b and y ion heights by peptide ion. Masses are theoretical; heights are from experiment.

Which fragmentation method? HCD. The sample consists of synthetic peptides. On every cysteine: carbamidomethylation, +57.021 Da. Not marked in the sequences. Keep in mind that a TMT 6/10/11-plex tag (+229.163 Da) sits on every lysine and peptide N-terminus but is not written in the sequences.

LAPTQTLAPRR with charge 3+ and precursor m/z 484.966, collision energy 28
175.119 73 y1
214.640 20 y3++
250.159 32 y4++
306.701 34 y5++
343.254 21 b1
357.224 26 y6++
414.291 84 b2
421.253 91 y7++
428.273 100 y3
499.310 72 y4
520.304 40 y9++
555.823 43 y10++
612.392 99 b4
639.890 82 b10++
713.442 36 y6
740.450 39 b5
841.498 34 y7
954.582 7 b7
1025.619 9 b8

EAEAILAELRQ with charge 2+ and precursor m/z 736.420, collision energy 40
147.076 62 y1
303.178 15 y2
359.213 58 b1
416.262 54 y3
430.250 23 b2
559.292 62 b3
616.341 7 y5
630.330 90 b4
663.385 24 b10++
729.425 10 y6
743.414 100 b5
842.509 10 y7
856.498 35 b6
913.547 23 y8
927.535 25 b7
1056.578 24 b8
1113.626 26 y10

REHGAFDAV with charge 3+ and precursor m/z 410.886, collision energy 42
118.086 79 y1
189.123 8 y2
258.161 7 b2++
326.690 33 b3++
355.201 100 b4++
386.271 11 b1
390.719 80 b5++
464.254 29 b6++
515.314 8 b2
521.767 70 b7++
709.394 8 b4
780.431 10 b5

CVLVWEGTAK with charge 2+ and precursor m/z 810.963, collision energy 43
376.276 28 y1
390.201 100 b1
447.313 13 y2
489.269 57 b2
548.361 5 y3
602.353 49 b3
605.382 16 y4
701.422 20 b4
734.425 7 y5
887.501 2 b5
920.504 8 y6
1016.544 2 b6
1019.572 2 y7
1132.656 1 y8

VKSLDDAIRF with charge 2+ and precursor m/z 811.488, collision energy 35
322.187 8 y2
329.239 16 b1
435.271 4 y3
501.323 17 b5++
506.309 100 y4
558.837 46 b6++
594.355 35 b7++
621.336 79 y5
647.372 10 y9++
650.897 26 b8++
686.497 12 b2
728.948 32 b9++
736.362 5 y6
773.529 6 b3
849.446 4 y7
886.613 3 b4
936.479 7 y8
1001.640 50 b5
1116.667 61 b6
1187.704 8 b7
1293.736 11 y9
1300.788 6 b8

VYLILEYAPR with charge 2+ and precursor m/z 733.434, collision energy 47
175.119 39 y1
272.172 39 y2
329.239 72 b1
343.209 11 y3
492.302 74 b2
506.272 41 y4
605.386 100 b3
635.315 5 y5
718.470 62 b4
748.399 8 y6
831.554 23 b5
861.483 7 y7
960.597 14 b6
974.567 7 y8
1137.630 8 y9

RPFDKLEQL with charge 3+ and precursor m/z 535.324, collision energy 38
132.102 29 y1
193.639 20 b1++
260.160 11 y2
315.700 5 b3++
373.213 100 b4++
386.271 18 b1
551.842 12 b5++
608.384 11 b6++
672.906 41 b7++
736.935 11 b8++
745.419 27 b4
859.545 24 y5
974.572 5 y6
1218.693 6 y8